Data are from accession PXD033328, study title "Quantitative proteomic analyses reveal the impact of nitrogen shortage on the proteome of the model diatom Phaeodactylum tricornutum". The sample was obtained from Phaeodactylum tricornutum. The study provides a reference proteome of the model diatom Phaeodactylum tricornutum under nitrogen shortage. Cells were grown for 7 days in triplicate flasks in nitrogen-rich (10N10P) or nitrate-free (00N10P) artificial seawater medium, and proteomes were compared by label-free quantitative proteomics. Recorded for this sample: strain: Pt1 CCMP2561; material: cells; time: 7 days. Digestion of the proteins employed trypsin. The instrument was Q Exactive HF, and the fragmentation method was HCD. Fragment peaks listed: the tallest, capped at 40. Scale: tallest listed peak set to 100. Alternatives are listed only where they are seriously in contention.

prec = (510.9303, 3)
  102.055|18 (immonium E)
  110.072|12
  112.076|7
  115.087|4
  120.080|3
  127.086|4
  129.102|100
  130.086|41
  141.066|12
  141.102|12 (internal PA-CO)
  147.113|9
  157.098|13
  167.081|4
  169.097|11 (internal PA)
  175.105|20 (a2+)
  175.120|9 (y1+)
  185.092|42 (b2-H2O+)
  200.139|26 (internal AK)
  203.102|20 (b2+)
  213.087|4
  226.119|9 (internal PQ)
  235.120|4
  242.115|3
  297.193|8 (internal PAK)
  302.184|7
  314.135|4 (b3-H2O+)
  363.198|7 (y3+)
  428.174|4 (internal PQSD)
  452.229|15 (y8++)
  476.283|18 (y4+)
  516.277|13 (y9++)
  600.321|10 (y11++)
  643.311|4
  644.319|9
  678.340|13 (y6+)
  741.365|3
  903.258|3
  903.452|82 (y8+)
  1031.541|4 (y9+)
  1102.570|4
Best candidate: TTEPAKPQSDITSR - very strong
Modified residues: none; Elemental formula: C63H107N19O25; Theoretical neutral mass: 1529.7686 Da; Precursor error: +0.3 ppm; Share of listed intensity explained: 58%; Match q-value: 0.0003; From protein: Peptidyl-prolyl cis-trans isomerase (PTTT1_LOCUS1990, A0A8J9RYU2); Location: 5-18; Observed mass: 1529.769 Da; Residues whose order the peaks leave open: P4-A5, P7-Q8, S9-D10, T12-S13